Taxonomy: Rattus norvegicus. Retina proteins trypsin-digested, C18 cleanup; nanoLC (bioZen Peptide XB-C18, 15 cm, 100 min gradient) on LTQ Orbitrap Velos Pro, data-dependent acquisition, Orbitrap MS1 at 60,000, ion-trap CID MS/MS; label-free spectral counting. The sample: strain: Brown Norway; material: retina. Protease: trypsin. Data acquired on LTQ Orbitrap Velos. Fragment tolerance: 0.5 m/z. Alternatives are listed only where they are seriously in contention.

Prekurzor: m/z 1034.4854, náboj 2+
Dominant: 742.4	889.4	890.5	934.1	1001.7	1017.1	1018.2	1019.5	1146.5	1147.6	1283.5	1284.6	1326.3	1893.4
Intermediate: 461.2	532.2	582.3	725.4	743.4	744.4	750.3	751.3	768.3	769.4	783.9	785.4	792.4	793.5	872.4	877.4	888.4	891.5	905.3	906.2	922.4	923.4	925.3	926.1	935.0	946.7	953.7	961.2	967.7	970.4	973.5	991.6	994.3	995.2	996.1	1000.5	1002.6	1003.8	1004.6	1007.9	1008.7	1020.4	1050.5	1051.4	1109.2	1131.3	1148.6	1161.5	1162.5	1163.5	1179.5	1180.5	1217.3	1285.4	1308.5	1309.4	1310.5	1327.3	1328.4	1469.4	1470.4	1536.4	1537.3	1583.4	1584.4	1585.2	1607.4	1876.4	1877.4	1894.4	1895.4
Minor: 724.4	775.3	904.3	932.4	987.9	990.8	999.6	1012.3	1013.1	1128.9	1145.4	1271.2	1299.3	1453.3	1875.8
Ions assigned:
461.2	y4
532.2	y5
582.3	b6-NH3
724.4	y7-H2O
725.4	y7-NH3
742.4	y7
743.4	y7 isotope
768.3	b7-NH3
769.4	b7-NH3 isotope
785.4	b7
792.4	y13²⁺
872.4	y8-NH3
889.4	y8
890.5	y8 isotope
904.3	b8-H2O
905.3	b8-NH3
922.4	b8
923.4	b8 isotope
934.1	y16²⁺
1000.5	y9-H2O
1018.2	y9
1050.5	b9
1051.4	b9 isotope
1146.5	y10
1147.6	y10 isotope
1161.5	b10-H2O
1162.5	b10-NH3
1163.5	b10-NH3 isotope
1179.5	b10
1180.5	b10 isotope
1283.5	y11
1284.6	y11 isotope
1308.5	b11-H2O
1309.4	b11-NH3
1310.5	b11-NH3 isotope
1326.3	b11
1327.3	b11 isotope
1875.8	b17-H2O
Interpretation: SNGPENWHKEFPIANGDR
ID confidence: confident, 99%
PTMs: none
Monoisotopic mass: 2066.9559 Da
Precursor error: +0.2 ppm
Explained intensity: 57%
Backbone bonds with an ion: 9 of 17
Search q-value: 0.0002
Protein match: Carbonic anhydrase 2 (Ca2, P27139)
Position in protein: 10-27
Organism: Rattus norvegicus
Stretches of unproven order: S1-N2, G3-E5, N6-W7, P12-I13, N15-R18